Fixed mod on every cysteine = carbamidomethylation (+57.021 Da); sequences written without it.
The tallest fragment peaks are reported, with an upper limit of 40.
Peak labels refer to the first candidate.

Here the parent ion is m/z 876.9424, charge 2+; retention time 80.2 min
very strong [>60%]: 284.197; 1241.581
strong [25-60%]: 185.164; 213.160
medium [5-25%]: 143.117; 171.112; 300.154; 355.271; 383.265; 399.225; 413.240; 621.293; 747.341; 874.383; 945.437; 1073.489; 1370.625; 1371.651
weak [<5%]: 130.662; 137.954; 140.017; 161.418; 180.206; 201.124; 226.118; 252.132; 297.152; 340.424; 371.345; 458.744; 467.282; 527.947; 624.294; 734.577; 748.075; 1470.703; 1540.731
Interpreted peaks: y5 624.29 | y8 +ASY 945.44 | y10 +GA 1073.49 | y12 +PA 1241.58 | y12^2 621.29 | y13 +E 1370.63 | y15 +AV 1540.73 | b2 +VI 213.16 | b3 +A 284.20 | b4 +V 383.27 | a2 185.16 | a4 355.27 | AV-CO internal 143.12 | AV internal 171.11 | PAG internal 226.12 | AVE internal 300.15 | IAVE internal 413.24
Possible sequences: {"VIAVEPAGAASYFESNK": "99%"}
Modifications: none | Molecular formula: C79H121N19O26 | Monoisotopic mass: 1751.8730 Da | Error: -1.6 ppm | Source protein: L-threonine dehydratase biosynthetic IlvA (ilvA, P37946) | Protein positions: 211-227 | Stretches of unproven order: V1-I2, P6-A7, G8-A9, A10-Y12, F13-K17

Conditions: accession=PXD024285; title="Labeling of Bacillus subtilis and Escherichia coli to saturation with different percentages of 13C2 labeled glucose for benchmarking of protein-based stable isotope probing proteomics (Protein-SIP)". Species listed for the study: Escherichia coli and Bacillus subtilis subsp. subtilis 6051-HGW. Benchmark for protein-based stable isotope probing: Escherichia coli and Bacillus subtilis pure cultures were grown to saturation labeling with glucose in which 0 to 10% was replaced by single-carbon labeled 13C2 glucose (eight levels, triplicate cultures). Proteomes were measured to test algorithms estimating 13C content of peptides. Experimental condition: strain: ATCC 6051; material: cells; medium: Bacillus minimal medium with glucose; treatment: glucose-2-13C labeling; dose: 0% 13C2 glucose (natural abundance). Enzymatic digestion was performed using trypsin. Which instrument and fragmentation? Q Exactive Plus and HCD.